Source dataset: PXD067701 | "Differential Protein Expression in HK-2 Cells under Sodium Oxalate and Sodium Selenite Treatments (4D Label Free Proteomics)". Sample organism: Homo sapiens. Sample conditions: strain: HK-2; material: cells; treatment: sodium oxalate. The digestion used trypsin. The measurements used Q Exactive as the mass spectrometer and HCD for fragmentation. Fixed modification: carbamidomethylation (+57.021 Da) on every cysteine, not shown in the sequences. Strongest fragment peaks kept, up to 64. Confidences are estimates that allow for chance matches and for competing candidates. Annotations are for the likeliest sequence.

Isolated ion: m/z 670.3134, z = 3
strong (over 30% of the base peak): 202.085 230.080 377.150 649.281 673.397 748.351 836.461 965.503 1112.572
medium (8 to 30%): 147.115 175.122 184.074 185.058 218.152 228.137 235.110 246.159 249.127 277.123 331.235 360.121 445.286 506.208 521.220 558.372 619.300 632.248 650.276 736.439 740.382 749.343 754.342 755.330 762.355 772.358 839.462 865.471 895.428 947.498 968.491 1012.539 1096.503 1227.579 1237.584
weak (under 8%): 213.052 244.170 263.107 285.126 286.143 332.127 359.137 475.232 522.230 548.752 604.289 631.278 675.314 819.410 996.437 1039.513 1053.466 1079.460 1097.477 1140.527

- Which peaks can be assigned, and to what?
  175.122 → y1
246.159 → y2
521.220 → y4
649.281 → y5
748.351 → y6
895.428 → y7
1140.527 → y10
1237.584 → y11
619.300 → y11++
772.358 → b6
631.278 → y5-H2O
632.248 → y5-NH3
754.342 → b6-H2O
755.330 → b6-NH3
996.437 → b9-NH3
1096.503 → b10-H2O
1097.477 → b10-NH3
548.752 → b10-H2O++

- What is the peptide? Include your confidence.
  1. QLFHMDPSGTFVQCDAR - firm

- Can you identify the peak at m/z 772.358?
  m/z 772.358 is assigned as b6, that is, the first 6 residues (QLFHMD), charge 1+.

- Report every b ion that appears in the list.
  b6.